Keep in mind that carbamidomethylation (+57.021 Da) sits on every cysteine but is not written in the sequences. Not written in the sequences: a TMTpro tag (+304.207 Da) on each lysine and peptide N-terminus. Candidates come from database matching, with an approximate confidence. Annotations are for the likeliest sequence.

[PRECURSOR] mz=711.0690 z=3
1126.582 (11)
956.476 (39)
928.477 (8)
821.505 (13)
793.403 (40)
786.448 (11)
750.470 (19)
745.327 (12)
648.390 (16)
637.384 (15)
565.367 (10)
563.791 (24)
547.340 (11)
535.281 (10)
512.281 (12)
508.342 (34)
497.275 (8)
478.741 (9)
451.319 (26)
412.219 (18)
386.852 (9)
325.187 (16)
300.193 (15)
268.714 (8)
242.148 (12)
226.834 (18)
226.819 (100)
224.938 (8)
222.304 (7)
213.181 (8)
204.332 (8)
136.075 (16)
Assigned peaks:
| m/z | ion |
|---|---|
| 136.075 | imm Y |
| 242.148 | IGA internal |
| 451.319 | y_1+ |
| 508.342 | y_2+ |
| 547.340 | b_2+ |
| 637.384 | y_3+ |
| 750.470 | y_4+ |
| 793.403 | b_4+ |
| 821.505 | y_5+ |
| 928.477 | a_5+ |
| 956.476 | b_5+ |
| 1126.582 | b_7+ |
Proposed peptide: EIMN[+0.9840]YIGALALEGK (confidence 98%)
PTMs: deamidation on N4
Elemental formula: C84[13C]14H161N17[15N]4O28S
Precursor mass error: -1.9 ppm
Explained intensity: 43%
Bond coverage: 9 of 13
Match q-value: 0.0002
Neutral mass: 2130.185 Da

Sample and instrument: Proteins were digested with trypsin. Mass spectrometer: Orbitrap Fusion Lumos.